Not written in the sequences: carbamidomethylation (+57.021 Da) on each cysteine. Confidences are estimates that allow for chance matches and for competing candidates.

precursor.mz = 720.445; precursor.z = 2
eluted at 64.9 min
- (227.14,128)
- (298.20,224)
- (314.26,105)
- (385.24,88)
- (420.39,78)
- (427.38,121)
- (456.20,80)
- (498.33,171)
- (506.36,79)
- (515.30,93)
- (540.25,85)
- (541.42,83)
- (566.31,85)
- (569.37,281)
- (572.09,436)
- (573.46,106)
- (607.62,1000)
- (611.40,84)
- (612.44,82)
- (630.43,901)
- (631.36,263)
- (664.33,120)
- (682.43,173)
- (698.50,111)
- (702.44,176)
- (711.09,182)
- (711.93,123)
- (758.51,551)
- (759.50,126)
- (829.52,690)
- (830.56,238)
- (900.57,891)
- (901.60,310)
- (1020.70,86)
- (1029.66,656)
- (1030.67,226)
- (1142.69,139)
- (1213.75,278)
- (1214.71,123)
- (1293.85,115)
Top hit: IIALEAAKPITTAK
Posterior probability: 99%
PTMs: none
Molecular formula: C66H118N16O19
Calculated monoisotopic mass: 1438.8759 Da
Bonds covered: 9 of 13
Protein: Acyl-CoA reductase-like NAD-dependent aldehyde dehydrogenase (HNR31_002933, A0A7V9Z8R0)
Protein positions: 103-116
Taxon: Thermaerobacillus caldiproteolyticus
Measured neutral mass: 1438.875 Da
Fragment matches:
227.14	b2+
298.20	b3+
420.39	y4+
506.36	y10-H2O++
515.30	y5-H2O+ or y10++
540.25	b5+
572.09	y11++
607.62	y12++
611.40	b6+
630.43	y6+
631.36	y6+ isotope
664.33	b7-H2O+ or y13++
682.43	b7+
758.51	y7+
759.50	y7+ isotope
829.52	y8+
830.56	y8+ isotope
900.57	y9+
901.60	y9+ isotope
1020.70	b10+
1029.66	y10+
1030.67	y10+ isotope
1142.69	y11+
1213.75	y12+
1214.71	y12+ isotope
1293.85	b13+

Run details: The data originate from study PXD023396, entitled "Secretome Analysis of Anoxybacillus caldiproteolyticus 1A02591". Taxonomy: Thermaerobacillus caldiproteolyticus. Experimental condition: strain: 1A02591; material: culture supernatant (secretome); medium: casein medium (0.3% casein, 0.2% yeast extract, artificial seawater, pH 7.5); time: 12 h growth at 55°C; extract: TCA/acetone precipitated proteins, trypsin digest; genome: JAEILW000000000. Cleavage enzyme: trypsin. Note that the data were acquired on LTQ Orbitrap Elite with CID fragmentation. Fragment m/z values are accurate only to about 0.5.